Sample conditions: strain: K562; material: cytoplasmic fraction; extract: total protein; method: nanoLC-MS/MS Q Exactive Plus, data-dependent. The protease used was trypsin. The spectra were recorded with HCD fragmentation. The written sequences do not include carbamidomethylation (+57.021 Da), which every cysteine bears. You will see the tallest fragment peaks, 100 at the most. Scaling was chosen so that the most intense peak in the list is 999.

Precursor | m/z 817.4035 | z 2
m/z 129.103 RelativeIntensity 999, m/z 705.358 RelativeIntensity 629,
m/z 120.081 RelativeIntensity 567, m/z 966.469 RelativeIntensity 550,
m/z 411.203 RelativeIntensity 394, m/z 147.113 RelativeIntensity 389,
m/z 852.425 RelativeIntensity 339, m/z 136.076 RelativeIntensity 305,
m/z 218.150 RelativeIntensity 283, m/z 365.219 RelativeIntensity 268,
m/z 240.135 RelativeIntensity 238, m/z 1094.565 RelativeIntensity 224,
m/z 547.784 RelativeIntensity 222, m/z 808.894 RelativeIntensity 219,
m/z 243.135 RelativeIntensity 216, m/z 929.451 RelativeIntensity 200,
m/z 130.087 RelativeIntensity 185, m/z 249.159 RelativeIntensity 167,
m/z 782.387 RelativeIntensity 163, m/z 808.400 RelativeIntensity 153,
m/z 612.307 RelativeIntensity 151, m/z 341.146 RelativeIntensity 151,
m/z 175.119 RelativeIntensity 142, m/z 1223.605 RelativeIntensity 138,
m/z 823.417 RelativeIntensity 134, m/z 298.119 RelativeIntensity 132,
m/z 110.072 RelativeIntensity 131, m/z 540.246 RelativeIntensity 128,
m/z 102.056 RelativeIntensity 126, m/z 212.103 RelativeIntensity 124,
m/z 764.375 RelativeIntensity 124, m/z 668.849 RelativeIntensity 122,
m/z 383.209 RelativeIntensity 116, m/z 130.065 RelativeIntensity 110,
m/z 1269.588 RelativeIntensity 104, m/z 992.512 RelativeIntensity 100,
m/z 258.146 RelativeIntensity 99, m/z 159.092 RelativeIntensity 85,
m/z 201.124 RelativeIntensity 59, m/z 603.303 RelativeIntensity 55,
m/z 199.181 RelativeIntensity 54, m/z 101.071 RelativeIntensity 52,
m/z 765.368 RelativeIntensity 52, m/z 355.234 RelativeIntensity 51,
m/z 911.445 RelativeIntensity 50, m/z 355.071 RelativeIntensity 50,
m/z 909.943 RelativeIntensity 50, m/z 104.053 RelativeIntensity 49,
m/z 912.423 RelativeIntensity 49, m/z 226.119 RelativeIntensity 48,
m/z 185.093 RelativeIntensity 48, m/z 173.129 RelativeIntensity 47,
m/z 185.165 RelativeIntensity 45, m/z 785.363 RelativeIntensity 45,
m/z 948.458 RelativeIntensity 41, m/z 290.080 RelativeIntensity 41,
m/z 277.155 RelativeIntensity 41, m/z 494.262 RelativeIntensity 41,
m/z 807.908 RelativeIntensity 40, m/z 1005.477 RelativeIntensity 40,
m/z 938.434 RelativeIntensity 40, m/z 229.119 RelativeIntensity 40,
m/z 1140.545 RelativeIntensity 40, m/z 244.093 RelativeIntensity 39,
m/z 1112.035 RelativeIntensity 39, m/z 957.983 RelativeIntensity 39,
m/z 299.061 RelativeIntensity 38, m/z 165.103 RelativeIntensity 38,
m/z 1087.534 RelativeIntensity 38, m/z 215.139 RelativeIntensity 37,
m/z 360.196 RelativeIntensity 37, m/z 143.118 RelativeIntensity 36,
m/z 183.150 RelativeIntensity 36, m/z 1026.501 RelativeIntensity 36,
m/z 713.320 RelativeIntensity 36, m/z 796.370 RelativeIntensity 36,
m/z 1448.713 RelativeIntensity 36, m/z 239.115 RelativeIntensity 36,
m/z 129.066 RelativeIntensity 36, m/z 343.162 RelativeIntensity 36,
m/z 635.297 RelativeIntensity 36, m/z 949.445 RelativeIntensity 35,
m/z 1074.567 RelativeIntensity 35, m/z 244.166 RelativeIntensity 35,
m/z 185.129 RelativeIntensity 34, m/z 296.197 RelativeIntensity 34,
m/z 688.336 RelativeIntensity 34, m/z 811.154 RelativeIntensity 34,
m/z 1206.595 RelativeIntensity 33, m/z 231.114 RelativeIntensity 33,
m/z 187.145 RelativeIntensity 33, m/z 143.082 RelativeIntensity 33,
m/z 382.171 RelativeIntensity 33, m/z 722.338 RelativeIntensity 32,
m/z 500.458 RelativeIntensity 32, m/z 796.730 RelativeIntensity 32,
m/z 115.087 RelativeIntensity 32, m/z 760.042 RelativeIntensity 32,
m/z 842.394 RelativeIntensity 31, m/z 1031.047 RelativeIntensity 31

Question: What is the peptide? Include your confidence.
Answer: (pyro)-QWLEKNFPNEFAK (0.99)

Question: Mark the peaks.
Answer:
- Q immonium, 101.071
- E immonium, 102.056
- F immonium, 120.081
- y1-18, 129.103
- y1-17, 130.087
- y1, 147.113
- W immonium, 159.092
- y2-17, 201.124
- int PN, 212.103
- int LE-28, 215.139
- y2, 218.150
- int EK-18, 240.135
- int LE, 243.135
- int NE, 244.093
- int EK, 258.146
- b2, 298.119
- int PNE, 341.146
- y3, 365.219
- a3, 383.209
- b3, 411.203
- y4, 494.262
- b4, 540.246
- y9^2+, 547.784
- y10-18^2+, 603.303
- y10^2+, 612.307
- b10^2+, 635.297
- y11^2+, 668.849
- y6-17, 688.336
- y6, 705.358
- b6-18, 764.375
- b6, 782.387
- p-18^2+, 808.400
- p-17^2+, 808.894
- y7, 852.425
- b7-18, 911.445
- b7-17, 912.423
- b7, 929.451
- y8-18, 948.458
- y8-17, 949.445
- y8, 966.469
- b8, 1026.501
- y9, 1094.565
- b9, 1140.545
- y10, 1223.605
- b10, 1269.588